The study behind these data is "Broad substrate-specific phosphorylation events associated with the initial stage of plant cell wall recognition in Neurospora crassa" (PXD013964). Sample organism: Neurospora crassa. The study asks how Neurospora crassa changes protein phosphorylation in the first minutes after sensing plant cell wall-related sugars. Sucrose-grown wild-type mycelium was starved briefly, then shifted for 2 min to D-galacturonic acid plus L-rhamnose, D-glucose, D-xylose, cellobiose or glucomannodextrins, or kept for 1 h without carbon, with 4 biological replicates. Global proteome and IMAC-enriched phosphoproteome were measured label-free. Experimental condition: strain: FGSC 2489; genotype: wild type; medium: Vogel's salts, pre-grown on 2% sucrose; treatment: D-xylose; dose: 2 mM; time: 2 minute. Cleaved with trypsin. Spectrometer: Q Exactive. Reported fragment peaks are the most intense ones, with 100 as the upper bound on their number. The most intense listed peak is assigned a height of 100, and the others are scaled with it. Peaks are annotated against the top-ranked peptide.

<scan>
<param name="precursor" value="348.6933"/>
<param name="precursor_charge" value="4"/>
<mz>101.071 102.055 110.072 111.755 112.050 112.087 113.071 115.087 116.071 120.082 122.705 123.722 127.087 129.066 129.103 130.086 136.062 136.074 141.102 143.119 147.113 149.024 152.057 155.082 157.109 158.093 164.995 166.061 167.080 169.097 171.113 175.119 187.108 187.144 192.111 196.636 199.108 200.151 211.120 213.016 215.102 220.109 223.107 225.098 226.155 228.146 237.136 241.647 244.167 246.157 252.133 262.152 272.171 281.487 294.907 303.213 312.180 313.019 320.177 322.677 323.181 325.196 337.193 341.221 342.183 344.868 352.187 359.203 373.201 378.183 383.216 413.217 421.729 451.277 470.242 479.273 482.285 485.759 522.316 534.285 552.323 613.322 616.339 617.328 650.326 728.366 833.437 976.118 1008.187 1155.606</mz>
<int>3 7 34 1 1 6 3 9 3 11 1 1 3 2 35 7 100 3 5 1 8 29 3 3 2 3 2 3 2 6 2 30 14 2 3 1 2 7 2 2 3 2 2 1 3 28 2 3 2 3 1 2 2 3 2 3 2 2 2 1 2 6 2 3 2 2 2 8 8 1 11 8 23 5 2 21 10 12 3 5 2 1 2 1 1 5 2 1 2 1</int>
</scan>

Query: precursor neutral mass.
It is 1390.744 Da, since (m/z − 1.00728) × 4 gives that value.

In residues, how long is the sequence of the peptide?
13 amino acid residues.

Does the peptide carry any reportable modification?
No.

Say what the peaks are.
  175.119 y1 +R
  262.152 y2 +S
  359.203 y3 +P
  322.677 y5(2+) +RE
  373.201 y6(2+) +T
  421.729 y7(2+) +P
  281.487 y7(3+)
  485.759 y9(2+) +GA
  534.285 y10(2+) +P
  228.146 b2 +RA
  325.196 b3 +P
  479.273 b5 +PG
  157.109 y1-H2O
  158.093 y1-NH3
  342.183 y3-NH3
  470.242 y4-H2O
  728.366 y6-NH3
  413.217 y7-NH3(2+)
  211.120 b2-NH3
  200.151 a2
  451.277 a5
  252.133 internal PPG
  102.055 imm E
  112.087 imm R-NH3

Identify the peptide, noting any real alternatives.
RAPPGAPTREPSR [very strong]